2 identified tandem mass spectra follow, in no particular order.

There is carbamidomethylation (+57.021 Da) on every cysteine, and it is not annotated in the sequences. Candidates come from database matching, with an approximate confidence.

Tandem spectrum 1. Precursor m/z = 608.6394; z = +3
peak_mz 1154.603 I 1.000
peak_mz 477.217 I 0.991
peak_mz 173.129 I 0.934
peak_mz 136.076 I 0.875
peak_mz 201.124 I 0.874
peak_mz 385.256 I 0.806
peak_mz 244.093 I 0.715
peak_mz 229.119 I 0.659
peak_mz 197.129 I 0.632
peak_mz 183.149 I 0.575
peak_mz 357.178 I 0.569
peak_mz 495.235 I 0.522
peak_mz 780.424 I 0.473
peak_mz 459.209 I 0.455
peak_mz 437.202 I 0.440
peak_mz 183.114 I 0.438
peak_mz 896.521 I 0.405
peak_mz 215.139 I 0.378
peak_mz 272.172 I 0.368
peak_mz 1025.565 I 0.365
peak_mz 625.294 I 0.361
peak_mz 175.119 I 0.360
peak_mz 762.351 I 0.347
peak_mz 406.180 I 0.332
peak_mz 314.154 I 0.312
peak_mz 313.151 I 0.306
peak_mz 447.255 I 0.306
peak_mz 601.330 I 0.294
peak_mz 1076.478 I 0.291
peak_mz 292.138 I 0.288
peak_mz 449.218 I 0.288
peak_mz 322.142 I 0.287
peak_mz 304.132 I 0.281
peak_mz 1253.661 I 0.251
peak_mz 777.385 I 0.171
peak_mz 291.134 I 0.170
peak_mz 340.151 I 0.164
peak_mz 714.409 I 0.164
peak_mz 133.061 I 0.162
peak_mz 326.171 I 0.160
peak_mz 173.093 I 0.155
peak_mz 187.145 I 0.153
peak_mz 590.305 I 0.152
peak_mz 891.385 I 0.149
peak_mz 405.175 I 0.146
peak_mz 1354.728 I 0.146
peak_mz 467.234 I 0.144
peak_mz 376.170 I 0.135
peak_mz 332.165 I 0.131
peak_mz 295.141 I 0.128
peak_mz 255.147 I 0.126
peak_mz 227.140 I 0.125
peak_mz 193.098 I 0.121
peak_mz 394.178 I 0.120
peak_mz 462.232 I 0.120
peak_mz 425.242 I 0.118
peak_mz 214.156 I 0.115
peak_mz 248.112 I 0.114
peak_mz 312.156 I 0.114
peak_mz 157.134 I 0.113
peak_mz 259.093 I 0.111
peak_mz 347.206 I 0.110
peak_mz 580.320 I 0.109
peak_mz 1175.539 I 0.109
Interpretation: (pyro)-QLDPLVVGQEHYDTAR
Certainty: 0.99
Next best: none found
Intensity explained: 23%
Peaks accounted for:
peak_mz 1154.603 I 1.000 label ?
peak_mz 477.217 I 0.991 label ?
peak_mz 173.129 I 0.934 label ?
peak_mz 136.076 I 0.875 label imm. Y
peak_mz 201.124 I 0.874 label ?
peak_mz 385.256 I 0.806 label ?
peak_mz 244.093 I 0.715 label ?
peak_mz 229.119 I 0.659 label ?
peak_mz 197.129 I 0.632 label a2
peak_mz 183.149 I 0.575 label ?
peak_mz 357.178 I 0.569 label ?
peak_mz 495.235 I 0.522 label ?
peak_mz 780.424 I 0.473 label ?
peak_mz 459.209 I 0.455 label ?
peak_mz 437.202 I 0.440 label b4
peak_mz 183.114 I 0.438 label ?
peak_mz 896.521 I 0.405 label ?
peak_mz 215.139 I 0.378 label ?
peak_mz 272.172 I 0.368 label ?
peak_mz 1025.565 I 0.365 label ?
peak_mz 625.294 I 0.361 label y5
peak_mz 175.119 I 0.360 label y1
peak_mz 762.351 I 0.347 label y6
peak_mz 406.180 I 0.332 label ?
peak_mz 314.154 I 0.312 label ?
peak_mz 313.151 I 0.306 label y5++
peak_mz 447.255 I 0.306 label ?
peak_mz 601.330 I 0.294 label ?
peak_mz 1076.478 I 0.291 label y9
peak_mz 292.138 I 0.288 label ?
peak_mz 449.218 I 0.288 label ?
peak_mz 322.142 I 0.287 label b3-H2O
peak_mz 304.132 I 0.281 label ?
peak_mz 1253.661 I 0.251 label ?
peak_mz 777.385 I 0.171 label ?
peak_mz 291.134 I 0.170 label ?
peak_mz 340.151 I 0.164 label b3
peak_mz 714.409 I 0.164 label ?
peak_mz 133.061 I 0.162 label ?
peak_mz 326.171 I 0.160 label internal LDP
peak_mz 173.093 I 0.155 label ?
peak_mz 187.145 I 0.153 label ?
peak_mz 590.305 I 0.152 label ?
peak_mz 891.385 I 0.149 label ?
peak_mz 405.175 I 0.146 label ?
peak_mz 1354.728 I 0.146 label ?
peak_mz 467.234 I 0.144 label ?
peak_mz 376.170 I 0.135 label ?
peak_mz 332.165 I 0.131 label ?
peak_mz 295.141 I 0.128 label ?
peak_mz 255.147 I 0.126 label ?
peak_mz 227.140 I 0.125 label ?
peak_mz 193.098 I 0.121 label ?
peak_mz 394.178 I 0.120 label ?
peak_mz 462.232 I 0.120 label y4
peak_mz 425.242 I 0.118 label internal DPLV
peak_mz 214.156 I 0.115 label ?
peak_mz 248.112 I 0.114 label ?
peak_mz 312.156 I 0.114 label a3
peak_mz 157.134 I 0.113 label ?
peak_mz 259.093 I 0.111 label ?
peak_mz 347.206 I 0.110 label y3
peak_mz 580.320 I 0.109 label ?
peak_mz 1175.539 I 0.109 label y10

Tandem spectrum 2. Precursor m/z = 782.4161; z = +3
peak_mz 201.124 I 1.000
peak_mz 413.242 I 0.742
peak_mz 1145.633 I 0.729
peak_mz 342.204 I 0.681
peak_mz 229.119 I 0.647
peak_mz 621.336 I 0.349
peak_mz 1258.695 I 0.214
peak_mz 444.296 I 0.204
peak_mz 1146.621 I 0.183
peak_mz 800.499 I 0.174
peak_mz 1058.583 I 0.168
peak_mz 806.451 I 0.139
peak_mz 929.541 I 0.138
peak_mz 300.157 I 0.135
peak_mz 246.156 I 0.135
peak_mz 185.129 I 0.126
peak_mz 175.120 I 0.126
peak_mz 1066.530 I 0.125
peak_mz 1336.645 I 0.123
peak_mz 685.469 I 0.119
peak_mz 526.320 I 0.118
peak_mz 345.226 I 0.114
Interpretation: DIIAILGM(ox)DELSEEDKLVVAR
Certainty: 0.99
Next best: none found
Intensity explained: 89%
Peaks accounted for:
peak_mz 201.124 I 1.000 label a2
peak_mz 413.242 I 0.742 label b4
peak_mz 1145.633 I 0.729 label y10
peak_mz 342.204 I 0.681 label b3
peak_mz 229.119 I 0.647 label b2
peak_mz 621.336 I 0.349 label y11-NH3++
peak_mz 1258.695 I 0.214 label y11
peak_mz 444.296 I 0.204 label y4
peak_mz 1146.621 I 0.183 label ?
peak_mz 800.499 I 0.174 label y7
peak_mz 1058.583 I 0.168 label y9
peak_mz 806.451 I 0.139 label ?
peak_mz 929.541 I 0.138 label y8
peak_mz 300.157 I 0.135 label ?
peak_mz 246.156 I 0.135 label y2
peak_mz 185.129 I 0.126 label internal IA
peak_mz 175.120 I 0.126 label y1
peak_mz 1066.530 I 0.125 label ?
peak_mz 1336.645 I 0.123 label ?
peak_mz 685.469 I 0.119 label y6
peak_mz 526.320 I 0.118 label b5
peak_mz 345.226 I 0.114 label y3

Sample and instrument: Cleavage enzyme: trypsin. Fragmentation technique: HCD.